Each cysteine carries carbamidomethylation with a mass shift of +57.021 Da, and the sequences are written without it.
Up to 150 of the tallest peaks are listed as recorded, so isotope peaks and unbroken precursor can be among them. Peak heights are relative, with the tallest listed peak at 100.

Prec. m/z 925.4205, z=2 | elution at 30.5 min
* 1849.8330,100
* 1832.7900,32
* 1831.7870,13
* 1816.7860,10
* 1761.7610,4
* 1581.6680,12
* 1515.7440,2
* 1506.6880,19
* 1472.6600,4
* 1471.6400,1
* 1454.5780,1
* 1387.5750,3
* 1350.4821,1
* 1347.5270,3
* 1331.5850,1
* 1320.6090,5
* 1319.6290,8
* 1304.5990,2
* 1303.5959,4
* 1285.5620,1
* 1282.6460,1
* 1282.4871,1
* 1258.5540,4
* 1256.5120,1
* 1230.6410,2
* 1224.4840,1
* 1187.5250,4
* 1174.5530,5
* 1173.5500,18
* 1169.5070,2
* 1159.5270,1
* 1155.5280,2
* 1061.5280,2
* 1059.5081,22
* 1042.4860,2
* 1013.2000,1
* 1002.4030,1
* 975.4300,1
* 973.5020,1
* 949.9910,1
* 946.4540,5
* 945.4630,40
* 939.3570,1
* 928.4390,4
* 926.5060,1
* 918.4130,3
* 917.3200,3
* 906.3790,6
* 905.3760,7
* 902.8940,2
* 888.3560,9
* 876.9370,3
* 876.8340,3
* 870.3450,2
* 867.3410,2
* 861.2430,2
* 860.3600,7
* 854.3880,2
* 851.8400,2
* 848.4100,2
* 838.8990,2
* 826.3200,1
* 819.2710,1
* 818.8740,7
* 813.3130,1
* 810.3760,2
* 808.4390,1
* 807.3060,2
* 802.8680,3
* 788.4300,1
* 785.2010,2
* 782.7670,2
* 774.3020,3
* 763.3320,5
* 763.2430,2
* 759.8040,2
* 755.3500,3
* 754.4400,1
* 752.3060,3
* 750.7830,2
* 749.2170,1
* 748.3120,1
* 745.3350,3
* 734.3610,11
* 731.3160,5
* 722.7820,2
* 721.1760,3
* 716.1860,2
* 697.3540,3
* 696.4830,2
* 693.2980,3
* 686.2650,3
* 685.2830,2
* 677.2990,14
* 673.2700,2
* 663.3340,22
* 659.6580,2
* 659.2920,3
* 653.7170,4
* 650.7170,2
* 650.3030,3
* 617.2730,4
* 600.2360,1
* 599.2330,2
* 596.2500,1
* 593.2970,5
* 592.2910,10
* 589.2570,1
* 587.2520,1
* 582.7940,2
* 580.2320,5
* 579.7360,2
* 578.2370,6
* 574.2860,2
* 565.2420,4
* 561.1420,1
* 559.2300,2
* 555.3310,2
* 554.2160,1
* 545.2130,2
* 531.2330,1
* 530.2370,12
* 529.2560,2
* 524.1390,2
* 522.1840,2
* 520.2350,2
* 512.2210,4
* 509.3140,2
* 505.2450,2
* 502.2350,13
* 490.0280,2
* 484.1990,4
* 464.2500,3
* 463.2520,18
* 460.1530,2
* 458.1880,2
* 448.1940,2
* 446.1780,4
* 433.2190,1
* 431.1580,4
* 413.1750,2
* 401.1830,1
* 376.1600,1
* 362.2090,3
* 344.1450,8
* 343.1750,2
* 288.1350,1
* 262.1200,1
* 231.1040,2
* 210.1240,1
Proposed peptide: VDEWFNNPNAAETSQK, probability 0.99
PTMs: none; Matched intensity: 53%; Bonds covered: 11 of 15; From protein: Undecaprenyl-diphosphatase (uppP, Q9RB37); Species: Flavobacterium johnsoniae; Order not fixed by the main ion series: V1-E3, S14-K16
What each peak is: 344.1450 (b3), 362.2090 (y3), 376.1600 (FNN internal), 431.1580 (DEW internal), 448.1940 (WFN internal), 463.2520 (y4), 512.2210 (b4-H2O), 574.2860 (y5-H2O), 592.2910 (y5), 593.2970 (y5 isotope), 659.2920 (b5-H2O), 663.3340 (y6), 677.2990 (b5), 734.3610 (y7), 745.3350 (y13-NH3 2+), 774.3020 (b6-NH3), 848.4100 (y8), 888.3560 (b7-NH3), 905.3760 (b7), 906.3790 (b7 isotope), 928.4390 (y9-NH3), 945.4630 (y9), 1042.4860 (y10-NH3), 1059.5081 (y10), 1155.5280 (y11-H2O), 1169.5070 (b10-H2O), 1173.5500 (y11), 1174.5530 (y11 isotope), 1187.5250 (b10), 1258.5540 (b11), 1303.5959 (y12-NH3), 1304.5990 (y12-NH3 isotope), 1320.6090 (y12), 1387.5750 (b12), 1471.6400 (b13-NH3), 1506.6880 (y13), 1849.8330 (precursor)

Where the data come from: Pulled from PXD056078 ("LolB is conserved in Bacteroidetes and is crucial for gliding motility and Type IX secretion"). The sample was taken from Flavobacterium johnsoniae. The digest was prepared with trypsin. Run on timsTOF Pro.